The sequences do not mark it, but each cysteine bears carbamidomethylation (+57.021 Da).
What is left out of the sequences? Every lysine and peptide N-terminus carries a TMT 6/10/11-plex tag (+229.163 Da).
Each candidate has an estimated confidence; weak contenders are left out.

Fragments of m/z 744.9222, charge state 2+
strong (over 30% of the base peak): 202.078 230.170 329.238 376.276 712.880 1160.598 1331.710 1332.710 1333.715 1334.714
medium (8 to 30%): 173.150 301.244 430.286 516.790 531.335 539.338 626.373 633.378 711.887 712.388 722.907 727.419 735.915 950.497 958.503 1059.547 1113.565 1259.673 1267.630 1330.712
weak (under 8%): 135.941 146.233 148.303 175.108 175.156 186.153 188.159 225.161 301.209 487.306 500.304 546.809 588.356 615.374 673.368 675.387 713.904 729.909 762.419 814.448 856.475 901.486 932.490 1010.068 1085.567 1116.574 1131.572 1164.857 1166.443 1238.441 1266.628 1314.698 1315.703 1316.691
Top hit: VTTGSSTSYK
Estimated confidence: 99%
Molecular formula: C59[13C]8H111N13[15N]2O22; Mass error: +4.1 ppm; Bond coverage: 9 of 9; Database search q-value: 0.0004; Order taken from the database: none
Fragment assignments:
* 376.276 = y1
* 539.338 = y2
* 626.373 = y3
* 727.419 = y4
* 814.448 = y5
* 901.486 = y6
* 958.503 = y7
* 1059.547 = y8
* 1160.598 = y9
* 329.238 = b1
* 430.286 = b2
* 531.335 = b3
* 588.356 = b4
* 675.387 = b5
* 762.419 = b6
* 950.497 = b8
* 1113.565 = b9
* 932.490 = b8-18
* 301.244 = a1
* 1085.567 = a9
* 735.915 = parent-18^2+
* 230.170 = cleaved tag

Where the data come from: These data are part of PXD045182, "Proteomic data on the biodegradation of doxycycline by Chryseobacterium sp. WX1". Material from Chryseobacterium sp. P567 was analysed. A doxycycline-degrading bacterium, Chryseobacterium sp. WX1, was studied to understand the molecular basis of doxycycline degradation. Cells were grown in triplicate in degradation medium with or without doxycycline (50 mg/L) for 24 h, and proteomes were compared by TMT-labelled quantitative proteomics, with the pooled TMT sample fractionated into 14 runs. Sample details: strain: WX1; material: cells; time: 24 h; medium: doxycycline degradation medium. Proteolysis: trypsin. Precursors were fragmented using HCD; instrument: Orbitrap Exploris 480.